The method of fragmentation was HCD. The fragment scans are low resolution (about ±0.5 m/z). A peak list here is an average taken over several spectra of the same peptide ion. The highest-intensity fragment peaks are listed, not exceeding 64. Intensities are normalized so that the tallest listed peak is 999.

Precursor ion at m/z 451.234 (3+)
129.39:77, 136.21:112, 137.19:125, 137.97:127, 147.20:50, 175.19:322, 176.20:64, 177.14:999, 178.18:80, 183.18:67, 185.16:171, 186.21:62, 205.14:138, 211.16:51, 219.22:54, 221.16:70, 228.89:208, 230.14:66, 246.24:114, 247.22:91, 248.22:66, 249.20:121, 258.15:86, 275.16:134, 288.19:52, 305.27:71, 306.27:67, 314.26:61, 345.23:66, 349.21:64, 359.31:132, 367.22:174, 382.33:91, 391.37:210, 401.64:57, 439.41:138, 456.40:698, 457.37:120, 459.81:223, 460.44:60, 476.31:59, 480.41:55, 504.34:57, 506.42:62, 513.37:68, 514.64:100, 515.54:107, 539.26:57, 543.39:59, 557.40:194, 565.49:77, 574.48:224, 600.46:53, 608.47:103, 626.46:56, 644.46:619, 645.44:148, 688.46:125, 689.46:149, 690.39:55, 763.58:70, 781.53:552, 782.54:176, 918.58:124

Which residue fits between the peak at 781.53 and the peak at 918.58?
Subtraction gives 137.05, which matches the residue mass of histidine (H) (137.06).

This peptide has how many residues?
A total of 12 residues.

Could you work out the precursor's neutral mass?
1350.680 Da, which is the difference m/z − 1.00728 multiplied by 3.

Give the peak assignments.
y1 +R: 175.19
y2 +A: 246.24
y3 +L: 359.31
y4 +P: 456.40
y4^2: 228.89
y5 +T: 557.40
y6 +S: 644.46
y7 +H: 781.53
y7^2: 391.37
y8 +H: 918.58
y8^2: 459.81
y10^2 +TQ: 574.48
b2 +GF: 205.14
y6-H2O: 626.46
y7-H2O^2: 382.33
b3-H2O: 288.19
a2: 177.14
y4+i: 457.37
y6+i: 645.44
y7+i: 782.54

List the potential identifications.
GFTQHHSTPLAR
Certainty: 99%

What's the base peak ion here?
m/z 177.14 represents a2, namely the first 2 residues (GF), charge 1+, minus CO.